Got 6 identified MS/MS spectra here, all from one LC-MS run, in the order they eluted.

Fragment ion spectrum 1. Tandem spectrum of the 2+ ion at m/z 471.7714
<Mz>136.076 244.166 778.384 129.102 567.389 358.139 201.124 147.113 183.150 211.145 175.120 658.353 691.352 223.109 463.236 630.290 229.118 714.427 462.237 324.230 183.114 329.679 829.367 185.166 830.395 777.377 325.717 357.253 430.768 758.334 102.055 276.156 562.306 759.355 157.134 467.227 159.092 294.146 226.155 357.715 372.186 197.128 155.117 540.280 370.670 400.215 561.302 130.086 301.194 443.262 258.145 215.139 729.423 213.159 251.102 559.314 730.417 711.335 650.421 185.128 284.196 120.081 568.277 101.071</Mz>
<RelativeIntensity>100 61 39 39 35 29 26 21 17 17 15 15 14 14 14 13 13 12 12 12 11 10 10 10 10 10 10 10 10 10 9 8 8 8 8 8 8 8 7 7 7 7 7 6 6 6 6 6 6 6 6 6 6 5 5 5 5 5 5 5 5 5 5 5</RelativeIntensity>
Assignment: EVM(ox)PIIPK (99%)
Protein: Replication factor C large subunit (rfcL, Q6M0E9)
Peak labels:
a1	102.055
y1-18	129.102
y1-17	130.086
y1	147.113
a2	201.124
y2-18	226.155
b2	229.118
y2	244.166
y5(2+)	284.196
internal-PII	324.230
y6-64(2+)	325.717
y3	357.253
y6(2+)	357.715
b3-18	358.139
y5	567.389
b5-18	568.277
y6-64	650.421
y6	714.427

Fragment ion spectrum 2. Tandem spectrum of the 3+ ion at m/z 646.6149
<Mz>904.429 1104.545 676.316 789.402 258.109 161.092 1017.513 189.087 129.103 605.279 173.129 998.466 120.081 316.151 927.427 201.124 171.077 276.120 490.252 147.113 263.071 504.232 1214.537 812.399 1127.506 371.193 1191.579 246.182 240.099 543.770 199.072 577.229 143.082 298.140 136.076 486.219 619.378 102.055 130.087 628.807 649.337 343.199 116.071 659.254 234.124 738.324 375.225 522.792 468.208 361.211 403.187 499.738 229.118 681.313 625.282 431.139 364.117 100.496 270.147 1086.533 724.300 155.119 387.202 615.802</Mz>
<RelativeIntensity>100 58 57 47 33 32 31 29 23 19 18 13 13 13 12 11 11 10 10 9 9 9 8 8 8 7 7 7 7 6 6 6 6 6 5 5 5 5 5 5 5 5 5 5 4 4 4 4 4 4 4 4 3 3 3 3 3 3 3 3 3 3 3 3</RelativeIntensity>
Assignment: M(ox)DTVNFSEADYNEMKK (99%)
Protein: Elongation factor 1-alpha (tuf, Q6LXI1)
Peak labels:
E immonium	102.055
F immonium	120.081
y1-18	129.103
y1-17	130.087
Y immonium	136.076
y1	147.113
b2-64	199.072
b2	263.071
b3	364.117
y8(2+)	499.738
b5	577.229
parent-64(3+)	625.282
y5	649.337
y11(2+)	681.313
b6	724.300
y12(2+)	738.324
y6	812.399
y7	927.427
y8	998.466
y9	1127.506
y10	1214.537
Looks chimeric with: TSSLDLADDEVK [z=2] - b2 189.087, y2 246.182, b3 276.120, y3 375.225, y4 490.252, b5 504.232, y5 605.279, y6 676.316, y7 789.402, y8 904.429, y9 1017.513, y10 1104.545, y11 1191.579

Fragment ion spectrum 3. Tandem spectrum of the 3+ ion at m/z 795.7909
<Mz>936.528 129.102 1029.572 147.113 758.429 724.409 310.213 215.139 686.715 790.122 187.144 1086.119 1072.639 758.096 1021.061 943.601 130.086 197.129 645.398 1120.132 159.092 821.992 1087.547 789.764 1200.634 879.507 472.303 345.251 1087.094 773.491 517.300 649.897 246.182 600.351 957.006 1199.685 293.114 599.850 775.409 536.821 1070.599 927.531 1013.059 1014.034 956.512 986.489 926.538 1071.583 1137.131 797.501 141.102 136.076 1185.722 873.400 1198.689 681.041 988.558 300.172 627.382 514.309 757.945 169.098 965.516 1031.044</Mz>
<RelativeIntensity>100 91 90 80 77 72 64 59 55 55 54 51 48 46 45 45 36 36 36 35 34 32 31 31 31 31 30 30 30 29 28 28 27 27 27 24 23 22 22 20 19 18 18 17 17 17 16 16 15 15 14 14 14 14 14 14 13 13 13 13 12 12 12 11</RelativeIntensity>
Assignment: LTLWNDKTDLIEGLKKGDVVK (99%)
Protein: Replication protein A (rpa, Q6LYF9)
Peak labels:
y1-18	129.102
y1-17	130.086
y1	147.113
W immonium	159.092
a2	187.144
b2-18	197.129
b2	215.139
y2	246.182
internal-LW	300.172
b3-18	310.213
y3	345.251
y9(2+)	472.303
b4	514.309
y5	517.300
y10(2+)	536.821
y6-18	627.382
y6	645.398
y18(3+)	686.715
y19(3+)	724.409
y14(2+)	757.945
y20(3+)	758.096
y20(3+) iso1	758.429
y7	773.491
parent-17(3+)	790.122
y15(2+)	821.992
y16(2+)	879.507
y17-18(2+)	927.531
y17(2+)	936.528
y9	943.601
b18(2+)	1021.061
y18(2+)	1029.572
b19(2+)	1070.599
y10	1072.639
y19(2+)	1086.119
b9	1087.547
b20(2+)	1120.132
y11	1185.722
b10	1200.634

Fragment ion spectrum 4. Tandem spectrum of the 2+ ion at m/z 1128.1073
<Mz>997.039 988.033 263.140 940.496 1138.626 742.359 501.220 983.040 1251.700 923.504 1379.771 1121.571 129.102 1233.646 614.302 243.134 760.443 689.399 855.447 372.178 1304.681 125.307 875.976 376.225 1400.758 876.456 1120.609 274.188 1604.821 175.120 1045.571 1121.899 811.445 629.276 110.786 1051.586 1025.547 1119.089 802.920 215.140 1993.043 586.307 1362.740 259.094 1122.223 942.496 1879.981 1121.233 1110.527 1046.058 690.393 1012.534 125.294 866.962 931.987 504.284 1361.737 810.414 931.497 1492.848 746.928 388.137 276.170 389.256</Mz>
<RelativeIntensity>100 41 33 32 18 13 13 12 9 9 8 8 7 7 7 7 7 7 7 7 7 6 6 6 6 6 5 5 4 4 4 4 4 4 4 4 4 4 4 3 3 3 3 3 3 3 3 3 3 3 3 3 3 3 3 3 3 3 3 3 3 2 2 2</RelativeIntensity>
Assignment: IEEELQISKYAGKDFKIPF (99%)
Protein: Enolase (eno, Q6M075)
Peak labels:
a2	215.140
b2	243.134
internal-EE	259.094
y2	263.140
internal-FK	276.170
b3	372.178
y3	376.225
internal-EEE	388.137
internal-FKI	389.256
b4	501.220
internal-DFKI	504.284
a5	586.307
b5	614.302
b6	742.359
b14(2+)	802.920
b7	855.447
b15(2+)	876.456
b16-18(2+)	931.497
b16-17(2+)	931.987
b16(2+)	940.496
b17-18(2+)	988.033
b17(2+)	997.039
b18(2+)	1045.571
parent-18(2+)	1119.089
b10	1233.646
b11	1304.681
y12	1400.758
b14	1604.821
b16	1879.981
b17	1993.043

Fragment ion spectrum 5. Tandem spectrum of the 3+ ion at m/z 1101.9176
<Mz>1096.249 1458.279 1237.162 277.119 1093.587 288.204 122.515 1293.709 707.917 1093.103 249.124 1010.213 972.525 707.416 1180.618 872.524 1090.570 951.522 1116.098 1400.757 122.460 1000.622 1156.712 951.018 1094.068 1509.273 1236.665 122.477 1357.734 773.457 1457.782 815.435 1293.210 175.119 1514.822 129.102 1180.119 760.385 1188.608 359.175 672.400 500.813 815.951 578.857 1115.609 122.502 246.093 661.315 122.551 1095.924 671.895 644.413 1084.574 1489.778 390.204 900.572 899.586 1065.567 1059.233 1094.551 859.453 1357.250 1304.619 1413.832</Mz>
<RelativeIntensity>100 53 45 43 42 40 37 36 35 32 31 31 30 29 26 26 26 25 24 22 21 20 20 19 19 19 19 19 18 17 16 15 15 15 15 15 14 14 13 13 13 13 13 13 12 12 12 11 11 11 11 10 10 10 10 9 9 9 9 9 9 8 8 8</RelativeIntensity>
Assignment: EFINSQLLETLDRDTDAWGVKVEKVELR (99%)
Protein: Band 7 protein:Stomatin (MMP1036, Q6LYF5)
Peak labels:
y1	175.119
a2	249.124
b2	277.119
y2	288.204
b3	390.204
y8(2+)	500.813
y10(2+)	578.857
y5	644.413
y11(2+)	671.895
y11(2+) iso1	672.400
y12(2+)	707.416
y12(2+) iso1	707.917
y6	773.457
y7	872.524
y16(2+)	951.018
y16(2+) iso1	951.522
y8	1000.622
parent-18(3+)	1095.924
parent-17(3+)	1096.249
y19(2+)	1115.609
y10	1156.712
y20(2+)	1180.119
y20(2+) iso1	1180.618
y21(2+)	1236.665
y21(2+) iso1	1237.162
y22(2+)	1293.210
y22(2+) iso1	1293.709
y23(2+)	1357.250
y24(2+)	1400.757
y12	1413.832
y25(2+)	1457.782
y25(2+) iso1	1458.279
Looks chimeric with: NMITGASQADAAVLVVNVDDAK [z=2] - b2 246.093, b3 359.175, y6 661.315, y7 760.385, y8 859.453

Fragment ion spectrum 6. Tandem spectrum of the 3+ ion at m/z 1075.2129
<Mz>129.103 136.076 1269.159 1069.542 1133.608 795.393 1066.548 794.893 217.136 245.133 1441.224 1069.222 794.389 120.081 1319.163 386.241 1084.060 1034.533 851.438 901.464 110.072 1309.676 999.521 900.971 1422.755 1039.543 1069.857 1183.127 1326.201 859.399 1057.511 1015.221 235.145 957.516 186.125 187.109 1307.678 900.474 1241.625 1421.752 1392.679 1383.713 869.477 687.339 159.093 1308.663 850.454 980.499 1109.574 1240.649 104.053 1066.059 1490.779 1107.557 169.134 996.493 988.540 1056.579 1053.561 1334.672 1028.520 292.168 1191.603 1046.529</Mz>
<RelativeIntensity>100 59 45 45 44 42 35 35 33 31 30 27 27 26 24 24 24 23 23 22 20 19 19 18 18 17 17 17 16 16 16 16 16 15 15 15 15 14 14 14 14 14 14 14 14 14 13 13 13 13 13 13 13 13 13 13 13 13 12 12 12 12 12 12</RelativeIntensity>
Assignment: MLVDDLGDVVVTNDGVTILREMSVEHPAAK (90%)
Peak labels:
M immonium	104.053
H immonium	110.072
y1-18	129.103
a2	217.136
b2	245.133
y4	386.241
b6	687.339
b8	859.399
y16(2+)	869.477
y19(2+)	1034.533
b10	1057.511
parent-18(3+)	1069.222
parent-17(3+)	1069.542
y20(2+)	1084.060
y21(2+)	1133.608
y22(2+)	1183.127
y23(2+)	1240.649
y24(2+)	1269.159

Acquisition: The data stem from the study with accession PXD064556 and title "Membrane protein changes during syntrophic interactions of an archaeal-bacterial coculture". Organisms in this study: Nitratidesulfovibrio vulgaris str. Hildenborough and Methanococcus maripaludis S2. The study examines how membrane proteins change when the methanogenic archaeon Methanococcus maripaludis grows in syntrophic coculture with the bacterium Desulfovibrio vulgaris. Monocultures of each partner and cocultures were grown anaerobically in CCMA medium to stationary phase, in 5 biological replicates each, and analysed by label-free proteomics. Stationary-phase cells pelleted, washed, sonicated in Tris; 100 µg protein reduced, alkylated and trypsin-digested by protein aggregation capture; peptides analysed by EASY nanoLC1000 with Orbitrap Exploris 480 MS/MS, label-free. The sample: treatment: monoculture; material: whole cells; medium: CCMA medium, anaerobic, 37 °C; time: stationary phase. The sample was digested using trypsin. Fragmentation was carried out by HCD, with Orbitrap Exploris 480 as the instrument.